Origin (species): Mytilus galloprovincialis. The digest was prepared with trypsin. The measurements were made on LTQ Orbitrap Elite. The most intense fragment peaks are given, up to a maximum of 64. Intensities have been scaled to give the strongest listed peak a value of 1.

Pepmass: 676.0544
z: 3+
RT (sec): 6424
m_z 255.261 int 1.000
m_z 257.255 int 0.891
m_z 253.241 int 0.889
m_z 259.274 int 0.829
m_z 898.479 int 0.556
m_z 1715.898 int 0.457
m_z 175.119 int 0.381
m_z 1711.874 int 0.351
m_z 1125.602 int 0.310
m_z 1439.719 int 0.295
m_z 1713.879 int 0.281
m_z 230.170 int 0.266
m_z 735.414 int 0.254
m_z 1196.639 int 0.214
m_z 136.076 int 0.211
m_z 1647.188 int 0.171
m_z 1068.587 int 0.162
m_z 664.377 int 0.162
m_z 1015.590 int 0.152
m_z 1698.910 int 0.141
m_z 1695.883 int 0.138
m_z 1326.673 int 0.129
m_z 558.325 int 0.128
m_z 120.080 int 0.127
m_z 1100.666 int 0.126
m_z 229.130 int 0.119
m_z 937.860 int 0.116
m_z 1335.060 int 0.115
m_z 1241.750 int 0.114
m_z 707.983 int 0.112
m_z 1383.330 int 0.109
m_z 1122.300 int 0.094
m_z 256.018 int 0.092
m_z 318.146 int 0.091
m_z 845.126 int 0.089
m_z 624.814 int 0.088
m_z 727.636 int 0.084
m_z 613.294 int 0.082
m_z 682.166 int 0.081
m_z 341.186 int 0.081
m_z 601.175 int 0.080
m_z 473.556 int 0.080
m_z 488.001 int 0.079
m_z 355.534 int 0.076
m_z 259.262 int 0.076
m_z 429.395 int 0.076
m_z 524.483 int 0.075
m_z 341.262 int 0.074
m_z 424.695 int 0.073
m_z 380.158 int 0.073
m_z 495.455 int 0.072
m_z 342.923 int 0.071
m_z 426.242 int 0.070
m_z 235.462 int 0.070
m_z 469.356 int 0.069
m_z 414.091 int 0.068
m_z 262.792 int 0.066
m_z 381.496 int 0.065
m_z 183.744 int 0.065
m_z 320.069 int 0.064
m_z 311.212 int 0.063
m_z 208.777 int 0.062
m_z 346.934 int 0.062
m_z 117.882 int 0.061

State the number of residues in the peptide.
Length: 15 residues.

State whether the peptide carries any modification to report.
The answer is yes: a TMT 6/10/11-plex tag on the N-terminus and a TMT 6/10/11-plex tag on K1.

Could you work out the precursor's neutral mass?
2025.141 Da, found by subtracting 1.00728 from the m/z and multiplying the difference by 3.

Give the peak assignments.
y1	175.119
y6	664.377
y7	735.414
y8	898.479
y10	1068.587
y11	1125.602
y12	1196.639
y14	1439.719
b6	1015.590
y2-NH3	229.130
imm. F	120.080
imm. Y	136.076
cleaved tag	230.170

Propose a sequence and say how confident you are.
[+229.1629]-K[+229.1629]NEAGGIYATGFIAR (confident, 99%)

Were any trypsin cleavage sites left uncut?
After K1; 1 in total.

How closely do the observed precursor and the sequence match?
Error in ppm: 0.0 (calculated m/z 676.0544).

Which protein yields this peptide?
Chitin-binding type-4 domain-containing protein (MGAL_10B015000, A0A8B6E4C4), residues 79 to 93 (other genes whose proteins hold it: 3).

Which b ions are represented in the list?
b6.